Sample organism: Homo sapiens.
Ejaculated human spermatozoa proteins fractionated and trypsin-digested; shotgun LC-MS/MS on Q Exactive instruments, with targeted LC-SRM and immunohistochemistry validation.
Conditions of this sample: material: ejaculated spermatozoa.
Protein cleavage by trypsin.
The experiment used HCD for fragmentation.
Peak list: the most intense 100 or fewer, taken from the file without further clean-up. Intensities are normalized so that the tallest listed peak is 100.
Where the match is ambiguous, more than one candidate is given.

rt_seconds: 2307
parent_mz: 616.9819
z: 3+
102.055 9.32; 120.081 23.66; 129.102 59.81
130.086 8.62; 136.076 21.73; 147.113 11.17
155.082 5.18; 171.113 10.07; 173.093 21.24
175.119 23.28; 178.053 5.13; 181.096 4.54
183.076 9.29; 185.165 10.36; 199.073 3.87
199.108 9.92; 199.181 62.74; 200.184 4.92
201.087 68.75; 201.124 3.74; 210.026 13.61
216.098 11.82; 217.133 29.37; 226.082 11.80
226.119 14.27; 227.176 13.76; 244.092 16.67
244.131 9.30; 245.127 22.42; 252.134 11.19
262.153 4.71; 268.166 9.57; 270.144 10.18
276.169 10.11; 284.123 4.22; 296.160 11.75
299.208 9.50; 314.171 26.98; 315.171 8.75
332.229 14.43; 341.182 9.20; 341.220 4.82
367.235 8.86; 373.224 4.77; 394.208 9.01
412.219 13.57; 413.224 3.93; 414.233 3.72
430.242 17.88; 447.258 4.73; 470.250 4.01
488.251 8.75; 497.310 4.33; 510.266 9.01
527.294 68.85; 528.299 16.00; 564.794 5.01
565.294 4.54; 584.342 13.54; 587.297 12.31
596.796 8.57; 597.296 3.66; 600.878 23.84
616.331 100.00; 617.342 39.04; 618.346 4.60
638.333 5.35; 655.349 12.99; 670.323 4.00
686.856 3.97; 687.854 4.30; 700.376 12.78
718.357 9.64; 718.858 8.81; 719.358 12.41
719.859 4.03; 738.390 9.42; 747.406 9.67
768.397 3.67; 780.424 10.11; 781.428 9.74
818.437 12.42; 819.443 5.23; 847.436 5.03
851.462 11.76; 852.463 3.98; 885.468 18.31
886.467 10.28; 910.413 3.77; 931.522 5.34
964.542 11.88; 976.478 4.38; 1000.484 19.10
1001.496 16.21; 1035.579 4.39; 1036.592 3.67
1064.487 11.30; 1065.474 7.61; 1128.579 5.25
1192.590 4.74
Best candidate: EALVPFKDFM[+15.9949]QPPASR
Estimated probability: 0.99
PTMs: oxidation on M10
Matched intensity: 37%
Source protein: Protein MON2 homolog (MON2, Q7Z3U7)
Residues: 1696-1711
Organism: Homo sapiens
Fragment assignments:
175.12	y1
262.15	y2
430.24	y4
527.29	y5
655.35	y6
1064.49	y9
1192.59	y10
596.80	y10++
670.32	y11++
768.40	y13++
201.09	b2
314.17	b3
245.13	y2-NH3
510.27	y5-NH3
638.33	y6-NH3
738.39	y7-CH4SO
1000.48	y9-CH4SO
1128.58	y10-CH4SO
564.79	y10-CH4SO++
851.46	y15-H2O++
183.08	b2-H2O
296.16	b3-H2O
102.06	a1
173.09	a2
373.22	int PFK
394.21	int QPPA
488.25	int PFKD
120.08	immonium F
315.17	b3 iso1
528.30	y5 iso1
565.29	y10-CH4SO++ iso1
597.30	y10++ iso1
1001.50	y9-CH4SO iso1